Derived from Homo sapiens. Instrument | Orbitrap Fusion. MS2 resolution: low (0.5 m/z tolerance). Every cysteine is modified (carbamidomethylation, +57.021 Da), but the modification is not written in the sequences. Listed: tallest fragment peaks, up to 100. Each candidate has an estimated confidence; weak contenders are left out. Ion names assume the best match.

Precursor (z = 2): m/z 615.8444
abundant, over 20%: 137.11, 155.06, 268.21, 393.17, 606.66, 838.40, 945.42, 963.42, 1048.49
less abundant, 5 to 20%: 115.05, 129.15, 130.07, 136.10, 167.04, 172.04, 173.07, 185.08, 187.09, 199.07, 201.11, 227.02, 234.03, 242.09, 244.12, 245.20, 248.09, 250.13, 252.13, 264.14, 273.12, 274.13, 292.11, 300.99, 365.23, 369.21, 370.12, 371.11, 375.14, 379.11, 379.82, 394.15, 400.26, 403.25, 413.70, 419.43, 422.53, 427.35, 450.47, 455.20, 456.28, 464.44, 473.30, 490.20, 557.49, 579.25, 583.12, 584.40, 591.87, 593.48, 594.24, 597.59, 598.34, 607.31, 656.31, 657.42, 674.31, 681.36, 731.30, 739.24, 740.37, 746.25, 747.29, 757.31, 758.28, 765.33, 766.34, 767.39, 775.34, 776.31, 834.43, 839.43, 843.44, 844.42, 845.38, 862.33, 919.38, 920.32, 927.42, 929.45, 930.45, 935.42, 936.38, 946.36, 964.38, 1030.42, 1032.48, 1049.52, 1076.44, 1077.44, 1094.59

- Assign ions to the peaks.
  y1 +K[Label:13C(6)15N(2)] (155.06) | y2 +L (268.21) | y3 +T (369.21) | y4 +S (456.28) | y8 (838.40) | b2 +R[Label:13C(6)15N(4)]P (264.14) | b3 +E (393.17) | b4 +P (490.20) | b6 +PS (674.31) | b7 +T (775.34) | b8 +S (862.33) | b9 +T (963.42) | b10 +L (1076.44) | y1-18 (137.11) | y2-18 (250.13) | b3-18 (375.14) | b6-18 (656.31) | b7-18 (757.31) | b8-18 (844.42) | b9-18 (945.42) | a3 (365.23) | a8 (834.43) | a9 (935.42) | a10 (1048.49) | b4-17 or b9-18^2+ (473.30) | prec-18^2+ (606.66) | b3 iso1 (394.15) | b6-18 iso1 (657.42) | b7 iso1 (776.31) | y8 iso1 (839.43) | b9 iso1 (964.38) | b10 iso1 (1077.44)

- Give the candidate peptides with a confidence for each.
    R[Label:13C(6)15N(4)]PEPPSTSTLK[Label:13C(6)15N(2)]: 0.99

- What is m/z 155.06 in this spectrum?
  It is y1 at m/z 155.06: the last residue (K), charge 1+.